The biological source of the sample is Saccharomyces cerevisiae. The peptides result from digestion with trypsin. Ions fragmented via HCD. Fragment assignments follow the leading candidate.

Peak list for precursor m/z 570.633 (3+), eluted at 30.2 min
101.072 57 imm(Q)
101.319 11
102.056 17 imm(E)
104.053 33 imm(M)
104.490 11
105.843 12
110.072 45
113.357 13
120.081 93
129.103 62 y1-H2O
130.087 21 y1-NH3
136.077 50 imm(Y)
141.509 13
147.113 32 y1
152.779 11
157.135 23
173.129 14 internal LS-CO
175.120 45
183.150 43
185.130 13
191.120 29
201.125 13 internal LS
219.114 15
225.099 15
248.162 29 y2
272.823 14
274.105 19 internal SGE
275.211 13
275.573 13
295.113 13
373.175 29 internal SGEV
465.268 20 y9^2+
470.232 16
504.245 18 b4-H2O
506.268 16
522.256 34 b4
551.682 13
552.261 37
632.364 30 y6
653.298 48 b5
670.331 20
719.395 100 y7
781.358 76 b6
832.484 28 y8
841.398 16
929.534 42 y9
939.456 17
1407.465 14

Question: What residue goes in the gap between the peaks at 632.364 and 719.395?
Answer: With a residue mass of 87.032, serine (S) matches the gap of 87.031.

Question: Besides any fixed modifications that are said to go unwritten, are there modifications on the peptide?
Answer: Modifications to report: none.

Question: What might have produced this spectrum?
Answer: KYETMQPLSGEVVTK
Certainty: near certain

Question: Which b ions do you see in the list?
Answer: b4, b5 and b6.

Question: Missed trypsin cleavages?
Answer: n = 1; after K1.

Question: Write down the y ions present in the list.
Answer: y1, y2, y6, y7, y8 and y9.

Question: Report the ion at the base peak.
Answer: m/z 719.395: y7, the last 7 residues (SGEVVTK), charge 1+.